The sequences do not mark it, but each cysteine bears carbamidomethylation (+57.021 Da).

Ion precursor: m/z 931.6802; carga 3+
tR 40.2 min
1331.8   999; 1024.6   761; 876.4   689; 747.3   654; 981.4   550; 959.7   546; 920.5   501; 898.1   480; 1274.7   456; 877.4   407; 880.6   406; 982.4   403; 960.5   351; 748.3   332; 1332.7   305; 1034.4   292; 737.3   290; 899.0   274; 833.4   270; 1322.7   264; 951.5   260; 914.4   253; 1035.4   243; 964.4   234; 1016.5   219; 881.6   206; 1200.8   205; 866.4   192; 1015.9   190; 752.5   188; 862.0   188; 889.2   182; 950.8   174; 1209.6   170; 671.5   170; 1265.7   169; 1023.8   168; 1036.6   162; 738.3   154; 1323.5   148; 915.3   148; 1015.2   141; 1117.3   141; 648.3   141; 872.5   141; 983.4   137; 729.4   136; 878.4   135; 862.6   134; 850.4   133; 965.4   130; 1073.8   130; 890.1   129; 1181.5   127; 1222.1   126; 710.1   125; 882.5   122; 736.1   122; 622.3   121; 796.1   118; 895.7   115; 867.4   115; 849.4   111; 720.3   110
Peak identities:
ion	m/z
y5	622.3
b6	648.3
y11^2	671.5
y6-NH3	720.3
y12^2	736.1
y6	737.3
y6 isotope	738.3
b7	747.3
b7 isotope	748.3
y7-NH3	849.4
b15^2	850.4
y7	866.4
y7 isotope	867.4
b8	876.4
b8 isotope	877.4
y14^2	880.6
b16-H2O^2	898.1
y16^2	959.7
b17^2 or y8-NH3	964.4
y8	981.4
y8 isotope	982.4
y17^2	1023.8
b10	1034.4
b10 isotope	1035.4
y10	1181.5
Peptide call: CTDPSSVEGTCEECSIDEDCKSNN
ID confidence: 99%
Theoretical neutral mass: 2792.0154 Da
Mass error: +1.2 ppm
Backbone bonds with an ion: 12 of 23
Protein: Uromodulin (UMOD, P07911)
Order taken from the database: C1-S6, G9-T10, C11-E12, C20-N24

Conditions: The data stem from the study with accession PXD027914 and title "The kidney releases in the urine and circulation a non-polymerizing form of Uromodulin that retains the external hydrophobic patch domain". The sample analysed here came from Homo sapiens. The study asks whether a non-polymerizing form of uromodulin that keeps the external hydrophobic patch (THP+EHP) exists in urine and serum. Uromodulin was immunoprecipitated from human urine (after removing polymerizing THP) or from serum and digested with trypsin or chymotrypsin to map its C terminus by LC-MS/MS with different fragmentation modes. Peptides were produced with chymotrypsin as the protease. Fragmentation used: CID. MS2 resolution: low (0.5 m/z tolerance).